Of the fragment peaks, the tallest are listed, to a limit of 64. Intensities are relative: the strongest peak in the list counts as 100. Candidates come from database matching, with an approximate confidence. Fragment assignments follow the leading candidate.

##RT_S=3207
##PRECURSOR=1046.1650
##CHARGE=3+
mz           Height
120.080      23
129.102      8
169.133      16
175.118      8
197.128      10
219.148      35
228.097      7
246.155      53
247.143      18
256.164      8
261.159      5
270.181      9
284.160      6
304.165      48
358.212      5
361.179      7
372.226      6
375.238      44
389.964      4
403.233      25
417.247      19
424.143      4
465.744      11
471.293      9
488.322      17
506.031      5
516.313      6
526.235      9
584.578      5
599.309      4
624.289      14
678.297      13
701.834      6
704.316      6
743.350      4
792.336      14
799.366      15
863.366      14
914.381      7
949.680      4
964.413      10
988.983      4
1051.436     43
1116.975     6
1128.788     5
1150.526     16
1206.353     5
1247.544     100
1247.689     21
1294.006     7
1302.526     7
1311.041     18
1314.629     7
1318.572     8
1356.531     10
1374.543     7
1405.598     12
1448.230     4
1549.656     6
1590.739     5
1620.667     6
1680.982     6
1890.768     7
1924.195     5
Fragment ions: 175.118 (y1 +R); 246.155 (y2 +A); 361.179 (y3 +D); 678.297 (y6 +STE); 792.336 (y7 +N); 863.366 (y8 +A); 964.413 (y9 +T); 526.235 (y10++ +S); 1150.526 (y11 +V); 624.289 (y12++ +P); 1116.975 (y23++); 247.143 (b2 +FV); 304.165 (b3 +G); 403.233 (b4 +V); 516.313 (b5 +I); 599.309 (b11-H2O++); 219.148 (a2); 375.238 (a4); 488.322 (a5); 256.164 (internal-VGV); 270.181 (internal-GVI); 284.160 (internal-PVS); 120.080 (immonium F)
Suggested sequence: FVGVIPQYHSSVN(+0.98)SAGSSAPVSTANSTEDAR, 0.65 or FVGVIPQ(+0.98)YHSSVNSAGSSAPVSTANSTEDAR, 0.25
The site of the modification is ambiguous.
Protein match: Raftlin (RFTN1, Q14699) | Neutral mass: 3135.473 Da

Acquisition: Organism: Homo sapiens. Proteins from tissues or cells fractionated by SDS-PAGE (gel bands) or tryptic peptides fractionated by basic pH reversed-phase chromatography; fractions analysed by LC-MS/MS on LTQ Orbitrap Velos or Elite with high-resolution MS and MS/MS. Protease: trypsin. Fragmentation type: HCD.